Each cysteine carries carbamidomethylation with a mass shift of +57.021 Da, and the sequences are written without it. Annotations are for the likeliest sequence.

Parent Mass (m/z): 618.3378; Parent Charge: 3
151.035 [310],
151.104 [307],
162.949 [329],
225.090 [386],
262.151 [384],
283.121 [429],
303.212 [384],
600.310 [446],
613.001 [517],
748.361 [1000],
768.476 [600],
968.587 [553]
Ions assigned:
y2	262.15
y7	748.36
b7	768.48
b9	968.59
Match: RGSQLIILSHGNVSESR
Reliability: good, 90%
Alternatives: none close
Modified residues: none
Elemental formula: C77H133N27O26
Explained intensity: 45%
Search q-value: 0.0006
Organism: Plasmodium berghei
Neutral mass: 1851.992 Da

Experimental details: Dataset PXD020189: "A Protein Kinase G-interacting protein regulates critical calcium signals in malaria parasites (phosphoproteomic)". The sample material stems from Plasmodium berghei ANKA. Proteins separated by SDS-PAGE, 180-220 kDa band excised, in-gel trypsin digestion, TiO2 then Fe-NTA phosphopeptide enrichment; nanoLC C18 90 min gradient, Orbitrap Fusion Lumos DDA with HCD. Experimental condition: strain: ANKA. Protease for the digest: trypsin. Source instrument: Orbitrap Fusion Lumos.